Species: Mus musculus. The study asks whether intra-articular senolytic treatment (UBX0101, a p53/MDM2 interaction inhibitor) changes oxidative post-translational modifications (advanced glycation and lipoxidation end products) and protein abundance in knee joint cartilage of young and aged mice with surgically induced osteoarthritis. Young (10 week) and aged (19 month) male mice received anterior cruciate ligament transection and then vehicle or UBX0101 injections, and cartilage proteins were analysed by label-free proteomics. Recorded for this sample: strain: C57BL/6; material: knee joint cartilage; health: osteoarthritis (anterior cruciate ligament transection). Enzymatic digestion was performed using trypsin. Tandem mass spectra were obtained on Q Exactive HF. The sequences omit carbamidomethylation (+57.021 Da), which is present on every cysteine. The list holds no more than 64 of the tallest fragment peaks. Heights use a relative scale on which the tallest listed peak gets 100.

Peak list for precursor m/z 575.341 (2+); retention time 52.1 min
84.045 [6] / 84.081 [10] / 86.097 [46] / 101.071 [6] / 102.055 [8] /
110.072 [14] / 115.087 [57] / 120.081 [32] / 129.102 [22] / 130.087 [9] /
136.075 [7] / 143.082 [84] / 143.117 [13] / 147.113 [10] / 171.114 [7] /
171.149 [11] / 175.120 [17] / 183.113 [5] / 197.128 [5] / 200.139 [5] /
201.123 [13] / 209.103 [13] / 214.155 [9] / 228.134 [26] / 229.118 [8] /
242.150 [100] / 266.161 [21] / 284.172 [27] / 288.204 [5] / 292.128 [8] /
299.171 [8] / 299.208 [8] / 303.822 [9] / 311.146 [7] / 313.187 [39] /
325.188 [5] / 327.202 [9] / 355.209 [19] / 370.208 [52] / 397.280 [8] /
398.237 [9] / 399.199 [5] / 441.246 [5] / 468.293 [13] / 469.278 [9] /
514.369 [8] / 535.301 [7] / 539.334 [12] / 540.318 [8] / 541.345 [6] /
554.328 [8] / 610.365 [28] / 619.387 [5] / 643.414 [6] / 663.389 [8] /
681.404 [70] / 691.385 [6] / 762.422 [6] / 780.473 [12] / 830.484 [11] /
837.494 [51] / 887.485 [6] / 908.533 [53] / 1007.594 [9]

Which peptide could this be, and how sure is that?
(carb)-VVAGVAAALAHK
Conf.: 90%
Competing matches: none in contention

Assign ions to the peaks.
242.15	b2
143.08	b1
681.40	y7
115.09	a1
908.53	y10
370.21	b4
837.49	y9
86.10	immonium L/I
313.19	b3
610.37	y6
284.17	y2
228.13	int(VAG)
129.10	y1-H2O
266.16	y2-H2O
355.21	y3
110.07	immonium H
143.12	int(VA-CO)
468.29	y4
209.10	int(AH)
780.47	y8
539.33	y5
147.11	y1
84.08	immonium K-NH3
130.09	y1-NH3
1007.59	y11
469.28	b5
327.20	int(VAGV)
214.16	a2
299.17	int(AGVA)
540.32	b6
171.11	int(VA)